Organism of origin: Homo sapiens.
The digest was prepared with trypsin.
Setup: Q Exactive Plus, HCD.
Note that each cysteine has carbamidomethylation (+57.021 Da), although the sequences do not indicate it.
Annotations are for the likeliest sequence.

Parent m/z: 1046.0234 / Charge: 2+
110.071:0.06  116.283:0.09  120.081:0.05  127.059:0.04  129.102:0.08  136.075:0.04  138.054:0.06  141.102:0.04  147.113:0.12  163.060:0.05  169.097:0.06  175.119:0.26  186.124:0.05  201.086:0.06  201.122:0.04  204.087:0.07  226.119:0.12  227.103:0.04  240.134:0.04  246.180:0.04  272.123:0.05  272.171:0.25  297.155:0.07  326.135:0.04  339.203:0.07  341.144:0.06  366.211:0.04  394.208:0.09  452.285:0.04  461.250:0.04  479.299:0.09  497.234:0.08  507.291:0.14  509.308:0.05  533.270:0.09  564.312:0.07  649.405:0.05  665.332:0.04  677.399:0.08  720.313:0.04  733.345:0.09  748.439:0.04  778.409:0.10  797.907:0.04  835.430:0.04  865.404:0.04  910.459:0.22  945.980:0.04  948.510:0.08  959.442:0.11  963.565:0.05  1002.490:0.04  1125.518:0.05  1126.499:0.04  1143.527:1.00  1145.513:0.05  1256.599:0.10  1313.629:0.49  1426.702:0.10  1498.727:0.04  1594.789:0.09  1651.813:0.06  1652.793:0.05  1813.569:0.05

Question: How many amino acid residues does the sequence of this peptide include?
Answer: The peptide has 22 residues.

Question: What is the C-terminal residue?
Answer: Arginine (R).

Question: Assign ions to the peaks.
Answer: {"175.119": "y1+", "533.270": "y5+", "733.345": "y7+", "959.442": "y9+", "1143.527": "y11+", "1256.599": "y12+", "1313.629": "y13+", "1426.702": "y14+", "1594.789": "y16+", "797.907": "y16++", "1651.813": "y17+", "910.459": "y19++", "945.980": "y20++", "201.086": "b2+", "272.123": "b3+", "497.234": "b6+", "665.332": "b8+", "778.409": "b9+", "835.430": "b10+", "948.510": "b11+", "1125.518": "y11-H2O+", "1126.499": "y11-NH3+", "141.102": "int AP-CO", "169.097": "int AP", "226.119": "int PAG", "227.103": "int PE", "240.134": "int APA", "297.155": "int APAG", "339.203": "int GPAL", "394.208": "int PAGPA", "452.285": "int PALGL", "507.291": "int PAGPAL"}

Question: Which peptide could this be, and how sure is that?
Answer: AEAPAGPALGLPSPEAESGVDR
Confidence in the match: confident, 99%
Alternative assignments: none